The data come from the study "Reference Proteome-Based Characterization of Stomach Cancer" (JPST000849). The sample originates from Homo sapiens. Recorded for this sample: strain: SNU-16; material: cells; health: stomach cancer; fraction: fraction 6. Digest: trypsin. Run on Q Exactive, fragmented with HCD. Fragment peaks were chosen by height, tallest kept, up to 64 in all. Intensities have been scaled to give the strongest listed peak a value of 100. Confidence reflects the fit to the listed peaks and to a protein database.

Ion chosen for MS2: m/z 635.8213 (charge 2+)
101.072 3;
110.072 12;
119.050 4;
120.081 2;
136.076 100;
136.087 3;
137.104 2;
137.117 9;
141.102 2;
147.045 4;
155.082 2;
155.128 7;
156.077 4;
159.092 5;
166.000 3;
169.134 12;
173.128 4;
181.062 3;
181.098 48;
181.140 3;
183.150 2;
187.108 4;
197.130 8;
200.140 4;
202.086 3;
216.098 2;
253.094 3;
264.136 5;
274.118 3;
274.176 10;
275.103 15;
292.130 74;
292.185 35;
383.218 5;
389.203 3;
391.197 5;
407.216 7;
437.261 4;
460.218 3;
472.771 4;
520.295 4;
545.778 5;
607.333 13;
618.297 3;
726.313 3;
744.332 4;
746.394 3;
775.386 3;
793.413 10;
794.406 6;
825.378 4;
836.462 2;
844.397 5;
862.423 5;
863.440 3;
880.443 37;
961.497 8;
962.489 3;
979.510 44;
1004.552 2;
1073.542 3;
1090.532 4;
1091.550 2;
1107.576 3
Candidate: YQVSWSLDHK[Label:13C(6)15N(2)] (confidence 99%)
PTMs: a heavy SILAC label on K10
Formula: C52[13C]6H83N13[15N]2O17
Mass error: +3.7 ppm
Matched intensity: 72%
Measured neutral mass: 1269.628 Da
Residues the ladder does not order: none
Identified fragments: Y immonium (136.076); b2 (292.130); y8 (979.510); y7 (880.443); y2 (292.185); b2-NH3 (275.103); y5 (607.333); H immonium (110.072); y2-H2O (274.176); y6 (793.413); y1-H2O (137.117); y8-H2O (961.497); y1 (155.128); y3 (407.216); y7-H2O (862.423); y9-NH3++ (545.778); W immonium (159.092); b3 (391.197); a2 (264.136); y9-NH3 (1090.532); y4 (520.295); int(VS) (187.108); b2-H2O (274.118); y6-H2O (775.386); Q immonium (101.072); b4-H2O (460.218); y3-H2O (389.203); y8-NH3 (962.489); int(DH) (253.094); y9 (1107.576)